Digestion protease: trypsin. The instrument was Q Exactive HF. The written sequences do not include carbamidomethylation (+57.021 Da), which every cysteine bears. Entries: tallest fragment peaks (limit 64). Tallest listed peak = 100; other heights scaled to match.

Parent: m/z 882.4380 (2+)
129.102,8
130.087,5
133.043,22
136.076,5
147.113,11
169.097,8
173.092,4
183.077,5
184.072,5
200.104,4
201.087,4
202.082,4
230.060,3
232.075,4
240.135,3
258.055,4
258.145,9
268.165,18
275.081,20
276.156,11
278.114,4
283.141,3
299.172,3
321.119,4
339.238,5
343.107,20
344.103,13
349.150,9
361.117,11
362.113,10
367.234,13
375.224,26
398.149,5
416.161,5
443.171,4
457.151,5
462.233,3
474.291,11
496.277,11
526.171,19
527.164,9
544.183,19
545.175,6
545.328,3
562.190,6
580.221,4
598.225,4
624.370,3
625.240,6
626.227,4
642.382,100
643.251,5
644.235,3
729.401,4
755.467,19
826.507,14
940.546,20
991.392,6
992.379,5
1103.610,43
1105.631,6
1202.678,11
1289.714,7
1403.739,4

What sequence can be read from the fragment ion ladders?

Taking the precursor at m/z 882.4380 with its charge of 2+, we get a neutral mass of 1762.861 Da.

y series, C-terminal residue first, counted from water plus a proton (19.018):
y1 147.113: +128.095 = K
y2 276.156: +129.043 = E
y3 375.224: +99.068 = V
y4 474.291: +99.067 = V
y5 545.328: +71.037 = A
y6 642.382: +97.054 = P
y7 755.467: +113.085 = L/I
y8 826.507: +71.040 = A
y9 940.546: +114.039 = N
y10 1103.610: +163.064 = Y
y11 1202.678: +99.068 = V
y12 1289.714: +87.036 = S
The last y ion falls 474.15 short of MH+, which corresponds to unidentified residues

b fragments, read from the N-terminus, starting with one proton (1.007):
b2 201.087: +200.080 = maybe A + E; order not shown
b3 361.117: +160.030 = C(+57.02)
b5 562.190: +201.073 = maybe N + S; order not shown

From b 361.117, y 1289.714 and the neutral mass: 114.05 = N

Result: [gap 200.080]CNSVYNALPAVVEK, incomplete where a mass is shown. I and L are not distinguished.

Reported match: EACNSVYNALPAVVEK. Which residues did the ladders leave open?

Gap 200.080 -> EA (200.080)
The whole peptide comes to 1762.856 Da, against 1762.861 measured.

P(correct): 0.99
Fragment matches:
- 129.102: y1-H2O
- 130.087: y1-NH3
- 133.043: imm. C(cam)
- 136.076: imm. Y
- 147.113: y1
- 169.097: int(PA)
- 173.092: a2
- 183.077: b2-H2O
- 184.072: int(NS-H2O)
- 201.087: b2
- 202.082: int(NS)
- 232.075: int(AC)
- 258.145: y2-H2O
- 268.165: int(PAV)
- 275.081: int(CN)
- 276.156: y2
- 278.114: int(YN)
- 299.172: int(NAL)
- 343.107: b3-H2O
- 344.103: int(CNS-H2O)
- 349.150: int(YNA)
- 361.117: b3
- 362.113: int(CNS)
- 367.234: int(PAVV)
- 375.224: y3
- 457.151: b4-H2O
- 462.233: int(YNAL)
- 474.291: y4
- 496.277: int(PAVVE)
- 544.183: b5-H2O
- 545.328: y5
- 562.190: b5
- 624.370: y6-H2O
- 642.382: y6
- 643.251: b6-H2O
- 644.235: b6-NH3
- 755.467: y7
- 826.507: y8
- 940.546: y9
- 991.392: b9-H2O
- 992.379: b9-NH3
- 1103.610: y10
- 1202.678: y11
- 1289.714: y12